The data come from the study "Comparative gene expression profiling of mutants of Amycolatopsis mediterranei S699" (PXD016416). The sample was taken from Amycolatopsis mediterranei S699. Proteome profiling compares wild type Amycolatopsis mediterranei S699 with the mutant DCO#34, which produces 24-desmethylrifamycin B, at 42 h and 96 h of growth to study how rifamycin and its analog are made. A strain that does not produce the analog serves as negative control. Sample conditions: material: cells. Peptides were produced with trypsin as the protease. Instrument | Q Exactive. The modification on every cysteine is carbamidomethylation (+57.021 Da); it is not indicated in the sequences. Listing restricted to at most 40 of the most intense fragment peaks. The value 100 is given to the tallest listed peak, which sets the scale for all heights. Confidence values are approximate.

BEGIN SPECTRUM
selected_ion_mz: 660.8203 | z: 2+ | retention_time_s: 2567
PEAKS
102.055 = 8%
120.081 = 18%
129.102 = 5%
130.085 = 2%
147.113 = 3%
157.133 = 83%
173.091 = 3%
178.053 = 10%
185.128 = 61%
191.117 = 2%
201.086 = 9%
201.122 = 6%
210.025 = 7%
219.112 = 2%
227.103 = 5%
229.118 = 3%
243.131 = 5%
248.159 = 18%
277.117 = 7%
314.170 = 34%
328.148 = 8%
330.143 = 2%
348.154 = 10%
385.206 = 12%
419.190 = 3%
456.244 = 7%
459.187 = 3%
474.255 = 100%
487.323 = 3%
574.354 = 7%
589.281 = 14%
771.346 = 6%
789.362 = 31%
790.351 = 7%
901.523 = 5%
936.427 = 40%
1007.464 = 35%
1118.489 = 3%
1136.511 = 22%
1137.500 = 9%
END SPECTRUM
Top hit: ALEAFEADPETK, probability 99%
Modified residues: none
Monoisotopic mass: 1319.6245 Da
Precursor mass error: +1.2 ppm
Explained intensity: 90%
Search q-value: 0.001
Protein: Succinate--CoA ligase [ADP-forming] subunit alpha (sucD, A0A9R0U686)
Taxon: Amycolatopsis mediterranei
Neutral mass: 1319.626 Da
Ion assignments:
- 102.06: imm E
- 120.08: imm F
- 129.10: y1-H2O
- 130.09: y1-NH3
- 147.11: y1
- 157.13: a2
- 173.09: EA-CO internal
- 185.13: b2
- 191.12: AF-CO internal
- 201.09: EA internal
- 219.11: AF internal
- 227.10: PE internal
- 243.13: LE internal
- 248.16: y2
- 277.12: FE internal
- 314.17: b3
- 328.15: PET internal
- 330.14: EAF-H2O internal
- 348.15: EAF internal
- 385.21: b4
- 419.19: AFEA internal
- 456.24: y4-H2O
- 474.26: y4
- 589.28: y5
- 771.35: y7-H2O
- 789.36: y7
- 936.43: y8
- 1007.46: y9
- 1118.49: y10-H2O
- 1136.51: y10